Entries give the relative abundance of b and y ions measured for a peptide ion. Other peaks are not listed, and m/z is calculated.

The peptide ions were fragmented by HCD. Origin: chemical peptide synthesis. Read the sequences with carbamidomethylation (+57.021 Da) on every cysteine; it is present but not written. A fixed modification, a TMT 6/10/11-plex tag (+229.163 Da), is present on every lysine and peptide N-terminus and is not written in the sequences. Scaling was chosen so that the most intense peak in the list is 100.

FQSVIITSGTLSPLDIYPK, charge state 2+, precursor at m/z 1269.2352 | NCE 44
376.2757 34 y1+
377.2386 37 b1+
473.3285 100 y2+
505.2972 48 b2+
592.3292 84 b3+
636.3918 15 y3+
691.3976 84 b4+
749.4759 6 y4+
804.4817 70 b5+
864.5028 2 y5+
917.5658 25 b6+
1018.6135 8 b7+
1074.6396 2 y7+
1105.6455 2 b8+
1162.6670 4 b9+
1263.7146 4 b10+

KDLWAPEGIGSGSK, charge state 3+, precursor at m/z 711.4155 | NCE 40
294.2177 3 b1++
351.7312 100 b2++
376.2757 32 y1+
408.2732 37 b3++
463.3078 12 y2+
501.3128 53 b4++
520.3292 24 y3+
530.7955 2 y9++
536.8314 37 b5++
585.3578 4 b6++
587.4281 5 b1+
607.3613 16 y4+
649.8791 6 b7++
664.3827 67 y5+
678.3898 13 b8++
702.4550 32 b2+
763.4426 2 b10++
777.4668 11 y6+
815.5391 21 b3+
834.4882 30 y7+
963.5308 11 y8+
1001.6184 25 b4+
1060.5836 26 y9+
1072.6555 16 b5+
1131.6207 7 y10+
1298.7509 2 b7+
1355.7723 3 b8+

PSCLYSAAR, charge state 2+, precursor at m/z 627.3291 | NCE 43
175.1190 100 y1+
246.1561 9 y2+
317.1932 9 y3+
327.2230 1 b1+
404.2252 12 y4+
414.2550 13 b2+
567.2885 11 y5+
574.2856 57 b3+
680.3726 8 y6+
687.3697 45 b4+
840.4033 6 y7+
850.4330 17 b5+
927.4353 8 y8+
937.4651 15 b6+
1008.5022 5 b7+

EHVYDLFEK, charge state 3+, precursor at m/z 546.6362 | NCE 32
248.6395 9 b2++
298.1737 15 b3++
326.6970 2 y3++
359.2128 3 b1+
376.2757 23 y1+
379.7054 5 b4++
437.2188 100 b5++
493.7609 10 b6++
496.2717 39 b2+
505.3183 43 y2+
595.3401 21 b3+
652.3867 41 y3+
758.4034 2 b4+
765.4708 11 y4+
873.4304 20 b5+
880.4977 14 y5+
986.5145 5 b6+
1043.5610 5 y6+

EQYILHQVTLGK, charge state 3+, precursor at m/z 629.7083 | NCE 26
273.6943 1 y3++
376.2757 11 y1+
433.2972 47 y2+
437.7816 2 y6++
506.3111 22 y7++
507.2845 38 b6++
546.3813 25 y3+
562.8531 2 y8++
571.3138 100 b7++
620.8480 79 b8++
647.4290 73 y4+
650.3347 6 b3+
671.3718 24 b9++
727.9139 13 b10++
746.4974 47 y5+
756.4246 7 b11++
763.4188 14 b4+
764.9561 2 y11++
874.5559 22 y6+
876.5028 36 b5+
1011.6149 3 y7+
1013.5618 12 b6+

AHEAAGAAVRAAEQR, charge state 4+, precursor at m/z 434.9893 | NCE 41
175.1190 34 y1+
219.6367 50 b2++
284.1581 51 b3++
301.2073 78 b1+
303.1775 22 y2+
319.6766 23 b4++
355.1952 4 b5++
365.7014 2 y6++
383.7059 10 b6++
415.2356 3 y7++
419.2245 3 b7++
432.2201 4 y3+
438.2662 100 b2+
450.7541 8 y8++
486.2727 7 y9++
503.2572 11 y4+
514.7834 36 y10++
550.3020 36 y11++
567.3088 9 b3+
574.2944 23 y5+
585.8206 21 y12++
638.3459 2 b4+
650.3419 5 y13++

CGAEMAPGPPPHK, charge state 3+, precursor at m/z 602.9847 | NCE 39
257.1710 25 y2++
305.6974 39 y3++
354.2237 65 y4++
376.2757 70 y1+
390.2009 7 b1+
402.7501 52 y5++
431.2608 12 y6++
447.2223 7 b2+
479.7872 26 y7++
513.3347 56 y2+
518.2595 17 b3+
610.3874 98 y3+
647.3020 100 b4+
707.4402 80 y4+
778.3425 73 b5+
804.4929 12 y5+
849.3796 69 b6+
861.5144 12 y6+
946.4324 5 b7+
958.5671 8 y7+
1003.4539 39 b8+

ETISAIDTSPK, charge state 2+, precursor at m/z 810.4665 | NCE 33
359.2128 37 b1+
376.2757 10 y1+
460.2605 37 b2+
473.3285 100 y2+
560.3605 22 y3+
573.3445 30 b3+
660.3766 28 b4+
661.4082 69 y4+
731.4137 34 b5+
776.4351 30 y5+
844.4977 22 b6+
889.5192 17 y6+
959.5247 45 b7+
960.5563 23 y7+
1047.5884 23 y8+
1060.5724 10 b8+
1147.6044 13 b9+
1160.6724 5 y9+
1261.7201 9 y10+

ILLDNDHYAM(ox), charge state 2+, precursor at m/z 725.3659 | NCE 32
166.0532 7 y1+
237.0903 5 y2+
343.2543 7 b1+
400.1537 5 y3+
456.3383 8 b2+
525.7927 74 b7++
537.2126 3 y4+
569.4224 8 b3+
607.3243 29 b8++
642.8429 22 b9++
684.4493 18 b4+
766.2825 2 y6+
798.4922 8 b5+
913.5192 100 b6+
1050.5781 14 b7+
1107.4775 1 y9+
1213.6415 2 b8+

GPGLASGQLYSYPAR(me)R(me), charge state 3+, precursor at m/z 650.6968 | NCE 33
180.1293 1 y2++
189.1346 39 y1+
264.1743 13 y4++
287.1917 17 b1+
345.7059 7 y5++
389.2219 8 y6++
441.2659 6 b3+
470.7536 12 y7++
554.3500 23 b4+
591.3250 1 y9++
619.8356 6 y10++
625.3871 40 b5+
663.3517 5 y11++
690.4045 4 y5+
698.8702 7 y12++
712.4191 14 b6+
755.4122 2 y13++
769.4406 14 b7+
777.4366 9 y6+
783.9230 3 y14++
832.4493 25 y15++
881.4779 25 b15++
897.4991 100 b8+
940.4999 8 y7+
1010.5832 17 b9+
1053.5840 2 y8+
1173.6465 2 b10+
1260.6786 4 b11+
1423.7419 3 b12+

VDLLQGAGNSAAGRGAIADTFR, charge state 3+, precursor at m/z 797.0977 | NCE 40
175.1190 69 y1+
322.1874 9 y2+
329.2386 21 b1+
423.2350 100 y3+
444.2656 86 b2+
538.2620 5 y4+
557.3496 58 b3+
603.3229 4 y12++
609.2991 9 y5+
646.8389 2 y13++
670.4337 47 b4+
722.3832 6 y6+
732.3711 4 y15++
793.4203 9 y7+
798.4922 22 b5+
834.4550 7 b16++
850.4418 25 y8+
855.5137 17 b6+
860.4297 10 y18++
890.9970 6 b17++
916.9717 10 y19++
926.5508 16 b7+
973.5137 26 y20++
983.5723 9 b8+
984.0291 35 b19++
1031.0272 10 y21++
1097.6152 5 b9+

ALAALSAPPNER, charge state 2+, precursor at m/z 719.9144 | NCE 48
175.1190 50 y1+
301.2073 100 b1+
304.1616 10 y2+
414.2914 62 b2+
418.2045 2 y3+
485.3285 75 b3+
515.2573 12 y4+
556.3656 81 b4+
612.3100 36 y5+
669.4497 26 b5+
683.3471 9 y6+
756.4817 18 b6+
770.3792 7 y7+
827.5188 3 b7+
883.4632 5 y8+
954.5003 6 y9+
1025.5375 7 y10+
1138.6215 6 y11+

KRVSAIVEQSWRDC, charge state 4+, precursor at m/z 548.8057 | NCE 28
179.0485 10 y1+
294.0754 5 y2+
318.6316 2 y4++
334.2271 3 b5+++
362.1476 7 y5++
371.9218 16 b6+++
404.9446 52 b7+++
426.1769 5 y6++
447.9588 100 b8+++
450.1765 15 y3+
490.6450 56 b9+++
500.8370 5 b5++
519.6556 15 b10+++
557.3790 52 b6++
606.9133 42 b7++
633.7158 6 b12+++
636.2559 27 y4+
671.4346 60 b8++
672.0581 3 b13+++
723.2879 50 y5+
735.4639 11 b9++
778.9799 4 b10++
851.3464 20 y6+
980.3890 9 y7+

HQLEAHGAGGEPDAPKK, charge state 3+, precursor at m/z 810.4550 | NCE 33
248.1475 2 b2++
304.6895 2 b3++
367.2291 36 b1+
369.2108 5 b4++
376.2757 22 y1+
404.7294 2 b5++
415.7968 22 y3++
451.3154 100 y4++
473.2588 13 b6++
495.2877 35 b2+
501.7696 22 b7++
537.2881 7 b8++
557.3552 41 y6++
565.7988 6 b9++
594.3096 10 b10++
608.3718 20 b3+
650.3873 2 y8++
658.8309 14 b11++
678.8980 6 y9++
714.4166 2 y10++
733.5336 4 y2+
737.4144 53 b4+
742.9273 12 y11++
764.8707 5 b13++
808.4515 46 b5+
830.5864 35 y3+
846.9753 2 y13++
901.6235 44 y4+
945.5104 16 b6+
968.0386 2 y15++
1002.5319 6 b7+
1016.6505 6 y5+
1032.0679 2 y16++
1073.5690 6 b8+
1113.7032 38 y6+
1187.6119 4 b10+
1299.7672 2 y8+
1316.6544 13 b11+
1356.7887 7 y9+
1427.8258 2 y10+
1484.8473 7 y11+
1528.7341 14 b13+